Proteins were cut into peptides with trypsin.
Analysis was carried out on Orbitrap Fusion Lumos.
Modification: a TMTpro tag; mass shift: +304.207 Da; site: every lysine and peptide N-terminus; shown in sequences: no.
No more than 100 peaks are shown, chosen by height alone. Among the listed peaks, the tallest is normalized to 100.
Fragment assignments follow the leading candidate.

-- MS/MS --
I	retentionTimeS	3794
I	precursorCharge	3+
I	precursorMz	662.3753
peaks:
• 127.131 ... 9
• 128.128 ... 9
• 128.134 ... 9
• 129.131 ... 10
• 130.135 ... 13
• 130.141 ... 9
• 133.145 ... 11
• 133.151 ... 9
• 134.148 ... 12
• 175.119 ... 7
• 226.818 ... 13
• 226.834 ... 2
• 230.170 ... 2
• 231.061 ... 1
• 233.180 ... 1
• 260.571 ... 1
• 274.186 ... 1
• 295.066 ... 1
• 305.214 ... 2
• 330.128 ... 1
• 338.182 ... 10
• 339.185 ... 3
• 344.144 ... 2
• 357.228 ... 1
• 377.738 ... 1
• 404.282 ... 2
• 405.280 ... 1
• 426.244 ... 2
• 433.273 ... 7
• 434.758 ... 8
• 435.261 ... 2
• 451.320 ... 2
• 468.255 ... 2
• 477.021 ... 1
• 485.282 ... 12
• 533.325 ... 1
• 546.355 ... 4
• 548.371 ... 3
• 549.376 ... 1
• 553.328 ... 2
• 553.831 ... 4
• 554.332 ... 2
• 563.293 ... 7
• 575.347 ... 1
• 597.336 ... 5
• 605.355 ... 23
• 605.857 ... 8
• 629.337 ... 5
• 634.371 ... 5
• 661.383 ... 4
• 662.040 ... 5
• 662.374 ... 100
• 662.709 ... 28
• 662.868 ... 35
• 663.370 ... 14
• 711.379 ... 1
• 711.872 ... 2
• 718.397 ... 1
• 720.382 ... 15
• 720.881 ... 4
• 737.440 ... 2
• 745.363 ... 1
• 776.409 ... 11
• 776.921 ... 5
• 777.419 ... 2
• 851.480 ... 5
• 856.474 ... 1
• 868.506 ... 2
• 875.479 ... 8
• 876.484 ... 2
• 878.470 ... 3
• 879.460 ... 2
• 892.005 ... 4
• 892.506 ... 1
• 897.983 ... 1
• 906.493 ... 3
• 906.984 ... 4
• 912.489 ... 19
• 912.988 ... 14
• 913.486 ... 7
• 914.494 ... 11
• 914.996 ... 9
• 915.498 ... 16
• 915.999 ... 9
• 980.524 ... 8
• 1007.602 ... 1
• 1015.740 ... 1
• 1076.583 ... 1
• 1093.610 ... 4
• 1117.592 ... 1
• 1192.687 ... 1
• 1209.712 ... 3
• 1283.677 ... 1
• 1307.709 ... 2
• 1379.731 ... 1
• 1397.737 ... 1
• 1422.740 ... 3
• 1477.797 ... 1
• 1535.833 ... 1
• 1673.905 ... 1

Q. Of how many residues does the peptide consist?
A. 14 amino acid residues.

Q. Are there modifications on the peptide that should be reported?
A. Yes. To be listed: deamidation on N3.

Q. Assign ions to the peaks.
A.
* 175.119 = y1
* 274.186 = y2
* 485.282 = y4
* 377.738 = y6++
* 868.506 = y7
* 434.758 = y7++
* 1209.712 = y10
* 605.355 = y10++
* 720.382 = y12++
* 776.921 = y13++
* 433.273 = b1
* 546.355 = b2
* 776.409 = b4
* 875.479 = b5
* 1117.592 = b7
* 856.474 = b12++
* 468.255 = y4-NH3
* 737.440 = y6-NH3
* 851.480 = y7-NH3
* 426.244 = y7-NH3++
* 980.524 = y8-NH3
* 1093.610 = y9-NH3
* 1192.687 = y10-NH3
* 1307.709 = y11-NH3
* 1422.740 = y12-NH3
* 711.379 = y12-H2O++
* 711.872 = y12-NH3++
* 405.280 = a1
* 662.374 = parent+++
* 231.061 = int(N[+0.9840]D)
* 330.128 = int(N[+0.9840]DV)
* 344.144 = int(IN[+0.9840]D)
* 305.214 = tag ion
* 127.131 = reporter
* 128.128 = reporter
* 128.134 = reporter
* 129.131 = reporter
* 130.135 = reporter
* 130.141 = reporter
* 133.145 = reporter
* 133.151 = reporter
* 134.148 = reporter
* 435.261 = y7++ isotope
* 605.857 = y10++ isotope
* 662.709 = parent+++ isotope
* 720.881 = y12++ isotope
* 777.419 = y13++ isotope
* 876.484 = b5 isotope

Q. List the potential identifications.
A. QIN[+0.9840]DVIENIRPNVR 95%

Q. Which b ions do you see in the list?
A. b1, b2, b4, b5, b7 and b12.

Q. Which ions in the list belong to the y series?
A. y1, y2, y4, y6, y7, y10, y12 and y13.

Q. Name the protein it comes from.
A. Prepilin-type N-terminal cleavage/methylation domain-containing protein (Bd2725, Q6MJP5), residues 53 to 66.